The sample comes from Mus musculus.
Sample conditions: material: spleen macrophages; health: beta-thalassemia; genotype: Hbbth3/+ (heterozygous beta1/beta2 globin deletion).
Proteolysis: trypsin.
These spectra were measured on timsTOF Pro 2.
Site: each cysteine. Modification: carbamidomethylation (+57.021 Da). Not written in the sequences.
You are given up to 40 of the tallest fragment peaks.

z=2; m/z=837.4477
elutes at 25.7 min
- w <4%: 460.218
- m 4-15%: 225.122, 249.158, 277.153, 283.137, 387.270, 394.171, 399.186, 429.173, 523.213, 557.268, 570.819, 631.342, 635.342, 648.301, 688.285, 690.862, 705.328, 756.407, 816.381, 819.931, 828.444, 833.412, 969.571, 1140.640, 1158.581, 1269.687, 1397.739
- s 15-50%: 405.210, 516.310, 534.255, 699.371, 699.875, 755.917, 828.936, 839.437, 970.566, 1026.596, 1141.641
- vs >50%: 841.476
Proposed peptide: YLQENGKPLDEVLR
Estimated confidence: 0.99
PTMs: none
Molecular formula: C74H120N20O24
Calculated mass: 1672.8784 Da
Error: +1.4 ppm
Share of listed intensity explained: 84%
Backbone bonds with an ion: 10 of 13
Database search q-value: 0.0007
Measured neutral mass: 1672.881 Da
Residues the ladder does not order: P8-L9, V12-R14
Fragment ions: y3 (387.270), y4 (516.310), y5 (631.342), y7 (841.476), y8 (969.571), y9 (1026.596), y10 (1140.640), y10++ (570.819), y11 (1269.687), y11++ (635.342), y12 (1397.739), y12++ (699.371), y13++ (755.917), b2 (277.153), b3 (405.210), b4 (534.255), b5 (648.301), b6 (705.328), b7 (833.412), b10 (1158.581), y12-NH3++ (690.862), b6-NH3 (688.285), b7-NH3 (816.381), a2 (249.158), precursor-H2O++ (828.444), precursor-NH3++ (828.936), QENG internal (429.173), y12++ isotope (699.875), y10 isotope (1141.641)